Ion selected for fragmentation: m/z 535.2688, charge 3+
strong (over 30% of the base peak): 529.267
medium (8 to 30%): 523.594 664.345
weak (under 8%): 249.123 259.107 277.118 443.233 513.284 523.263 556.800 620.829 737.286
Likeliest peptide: EFSQSSRLQTHQR (high)
Chemical formula: C66H106N24O23; Mass error: -1.1 ppm; Intensity explained: 89%; Cleavages seen: 4 of 12; Precursor neutral mass: 1602.785 Da
Fragment matches: y(8)(2+) at 513.284, y(9)(2+) at 556.800, y(10)(2+) at 620.829, y(11)(2+) at 664.345, y(11)(3+) at 443.233, b(2) at 277.118, b(2)-H2O at 259.107, a(2) at 249.123, parent-H2O(3+) at 529.267

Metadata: Fragmentation type: HCD. Source: synthetic peptides.